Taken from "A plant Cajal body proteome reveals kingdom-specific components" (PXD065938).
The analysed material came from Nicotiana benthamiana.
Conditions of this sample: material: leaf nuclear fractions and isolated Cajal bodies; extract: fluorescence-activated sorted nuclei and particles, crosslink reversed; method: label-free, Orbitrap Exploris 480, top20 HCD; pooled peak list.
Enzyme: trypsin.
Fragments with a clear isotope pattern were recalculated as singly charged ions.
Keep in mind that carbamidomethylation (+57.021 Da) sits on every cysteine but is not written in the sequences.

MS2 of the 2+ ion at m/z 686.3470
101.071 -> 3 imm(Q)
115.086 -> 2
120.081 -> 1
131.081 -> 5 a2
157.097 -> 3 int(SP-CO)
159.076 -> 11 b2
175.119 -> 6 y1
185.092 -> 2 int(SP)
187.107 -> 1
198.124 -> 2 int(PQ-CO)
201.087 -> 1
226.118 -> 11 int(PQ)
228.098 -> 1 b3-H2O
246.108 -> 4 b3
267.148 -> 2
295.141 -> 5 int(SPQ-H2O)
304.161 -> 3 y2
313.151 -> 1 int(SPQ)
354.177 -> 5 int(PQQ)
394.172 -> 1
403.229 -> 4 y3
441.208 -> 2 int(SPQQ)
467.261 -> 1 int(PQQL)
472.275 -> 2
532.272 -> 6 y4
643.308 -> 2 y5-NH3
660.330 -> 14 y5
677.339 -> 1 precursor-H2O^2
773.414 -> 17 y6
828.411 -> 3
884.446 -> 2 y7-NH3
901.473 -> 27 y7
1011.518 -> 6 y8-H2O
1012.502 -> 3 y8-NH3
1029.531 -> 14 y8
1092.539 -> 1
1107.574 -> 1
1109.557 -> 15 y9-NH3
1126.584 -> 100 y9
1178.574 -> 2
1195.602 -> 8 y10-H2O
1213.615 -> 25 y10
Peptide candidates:
1. SASPQQLQEVER [99%]
Formula: C56H94N18O22 | Theoretical neutral mass: 1370.6790 Da | Intensity explained: 95% | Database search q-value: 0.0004 | Order not shown by the fragments: S1-A2